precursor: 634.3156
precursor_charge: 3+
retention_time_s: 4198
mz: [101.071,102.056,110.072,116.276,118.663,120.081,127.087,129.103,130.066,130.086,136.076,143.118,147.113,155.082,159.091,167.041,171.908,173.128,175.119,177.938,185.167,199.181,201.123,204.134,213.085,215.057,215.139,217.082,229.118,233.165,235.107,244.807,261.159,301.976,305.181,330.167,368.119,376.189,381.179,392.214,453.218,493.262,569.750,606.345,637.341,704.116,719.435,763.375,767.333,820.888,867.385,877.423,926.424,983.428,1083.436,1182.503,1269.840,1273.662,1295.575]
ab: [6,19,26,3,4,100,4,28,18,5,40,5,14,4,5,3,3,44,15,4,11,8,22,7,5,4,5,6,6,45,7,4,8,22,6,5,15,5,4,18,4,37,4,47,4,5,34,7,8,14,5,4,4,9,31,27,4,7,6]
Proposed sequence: FLDDHPGGDEVILTSTGK
Estimated probability: 99%
PTMs: none
Molecular formula: C83H129N21O30
Theoretical neutral mass: 1899.9214 Da
Protein match: Cytochrome B5 isoform D (CYTB5-D, Q9ZWT2)
Location: 36-53
Protein's organism: Arabidopsis thaliana
Measured neutral mass: 1899.925 Da
Stretches of unproven order: D4-H5, P6-E10
Fragment assignments:
102.06: imm(E)
110.07: imm(H)
120.08: imm(F)
127.09: internal PG-28
129.10: y1-18
130.09: y1-17
147.11: y1
155.08: internal PG
201.12: internal LD-28
204.13: y2
215.14: internal LT
229.12: internal LD
233.17: a2
261.16: b2
305.18: y3
368.12: internal DDH
376.19: b3
392.21: y4
493.26: y5
606.35: y6
637.34: y13^2+
719.44: y7
763.38: y15^2+
820.89: y16^2+
877.42: y17^2+
1083.44: b10
1182.50: b11
1273.66: y13
1295.58: b12

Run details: Sample source (organism): Arabidopsis thaliana. Sample conditions: strain: Columbia-0; genotype: wild type. Proteins were digested with trypsin. Spectra were recorded on Q Exactive HF using HCD fragmentation.